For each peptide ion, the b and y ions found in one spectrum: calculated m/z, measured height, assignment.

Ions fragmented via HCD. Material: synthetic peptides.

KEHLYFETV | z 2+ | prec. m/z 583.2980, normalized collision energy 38
110.071 351 Imm-H
118.086 580 y1
219.134 999 y2
254.648 19 b4(2+)
258.145 162 b2
336.179 83 b5(2+)
348.177 13 y3
395.204 298 b3
409.713 115 b6(2+)
474.235 55 b7(2+)
495.245 14 y4
508.288 453 b4
524.759 15 b8(2+)
671.351 390 b5
818.420 173 b6
947.462 123 b7
1048.510 20 b8

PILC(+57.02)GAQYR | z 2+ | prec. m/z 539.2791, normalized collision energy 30
175.119 57 y1
211.144 538 b2
324.228 126 b3
338.182 17 y2
377.669 25 y6(2+)
434.211 49 y7(2+)
466.241 23 y3
484.259 48 b4
490.753 11 y8(2+)
537.278 37 y4
594.299 274 y5
612.317 11 b6
740.376 10 b7
754.330 519 y6
867.414 999 y7
980.498 173 y8

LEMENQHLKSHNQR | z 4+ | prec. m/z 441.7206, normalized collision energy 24
175.119 8 y1
243.134 159 b2
277.643 8 y4(2+)
321.159 12 y5(2+)
385.207 32 y6(2+)
417.220 32 y3
421.222 51 y10(3+)
464.236 63 y11(3+)
507.916 999 y12(3+)
510.278 66 y8(2+)
550.930 205 y13(3+)
574.308 52 y9(2+)
631.329 168 y10(2+)
641.311 33 y5
695.850 205 y11(2+)

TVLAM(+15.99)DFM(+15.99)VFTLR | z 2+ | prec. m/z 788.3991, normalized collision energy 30
175.119 198 y1
201.123 999 b2
288.203 128 y2
314.207 345 b3
385.245 100 b4
389.251 277 y3
465.249 17 y7(2+)
532.280 19 b5
536.319 424 y4
596.280 174 y9(2+)
631.799 155 y10(2+)
635.388 239 y5
688.341 143 y11(2+)
782.423 254 y6
929.491 276 y7
1044.518 579 y8
1191.554 318 y9
1262.591 312 y10
1375.675 164 y11

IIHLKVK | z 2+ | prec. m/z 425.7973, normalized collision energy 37
147.113 999 y1
227.175 63 b2
246.181 403 y2
312.713 579 y5(2+)
364.234 575 b3
369.255 123 y6(2+)
374.276 520 y3
487.360 462 y4
624.419 580 y5
737.503 73 y6

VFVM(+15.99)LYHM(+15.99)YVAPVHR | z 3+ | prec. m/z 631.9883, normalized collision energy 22
175.119 10 y1
247.144 225 b2
254.653 73 y4(2+)
290.172 59 y5(2+)
346.213 29 b3
493.248 31 b4
494.755 11 y8(2+)
508.299 211 y4
563.285 87 y9(2+)
579.336 253 y5
606.332 13 b5
608.780 163 b9(2+)
644.816 169 y10(2+)
658.314 110 b10(2+)
678.405 65 y6
693.833 48 b11(2+)
701.358 90 y11(2+)
774.876 322 y12(2+)
824.410 999 y13(2+)
841.468 35 y7
897.945 164 y14(2+)
1216.553 50 b9
1315.621 12 b10
1386.658 17 b11

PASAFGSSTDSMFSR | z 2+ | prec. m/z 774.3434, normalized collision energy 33
169.097 713 b2
175.119 571 y1
256.129 521 b3
327.166 468 b4
474.235 227 b5
627.292 445 y5
843.367 158 y7
930.399 208 y8
1017.431 490 y9
1074.452 999 y10
1221.521 730 y11
1292.558 248 y12
1379.590 386 y13

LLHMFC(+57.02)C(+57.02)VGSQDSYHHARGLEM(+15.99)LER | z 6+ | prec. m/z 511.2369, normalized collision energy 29
175.119 225 y1
227.175 57 b2
304.162 148 y2
364.234 186 b3
401.691 140 b6(2+)
409.880 190 y10(3+)
417.246 132 y3
432.218 34 y7(2+)
455.567 151 y11(3+)
481.706 333 b7(2+)
495.275 114 b4
509.921 57 y12(3+)
510.269 146 y8(2+)
531.240 66 b8(2+)
538.932 310 y13(3+)
545.787 174 y9(2+)
559.751 61 b9(2+)
564.281 41 y4
577.274 999 y14(3+)
619.960 202 y15(3+)
642.343 200 b5
648.971 333 y16(3+)
667.978 512 y17(3+)
682.846 155 y11(2+)
701.001 55 y18(3+)
764.378 75 y12(2+)
802.374 163 b6
807.894 81 y13(2+)
865.407 129 y14(2+)
962.405 95 b7

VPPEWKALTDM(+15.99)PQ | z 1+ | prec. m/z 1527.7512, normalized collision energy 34
197.128 331 b2
244.129 439 y2
294.181 90 b3
391.165 74 y3
423.224 254 b4
609.303 564 b5
737.398 307 b6
808.435 999 b7
919.455 175 y8
921.519 880 b8
1022.567 297 b9
1105.535 103 y9
1137.594 485 b10
1284.629 177 b11
1331.630 96 y11
1428.683 228 y12

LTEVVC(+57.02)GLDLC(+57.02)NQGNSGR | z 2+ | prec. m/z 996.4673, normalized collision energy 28
175.119 97 y1
215.139 179 b2
232.140 120 y2
319.172 160 y3
344.182 498 b3
443.250 757 b4
490.237 331 y5
542.318 193 b5
618.295 201 y6
702.349 94 b6
732.338 190 y7
824.880 114 y15(2+)
872.455 106 b8
892.369 566 y8
987.482 295 b9
1005.453 456 y9
1100.566 56 b10
1120.480 647 y10
1233.564 182 y11
1290.586 738 y12
1450.616 999 y13
1549.685 480 y14
1648.753 82 y15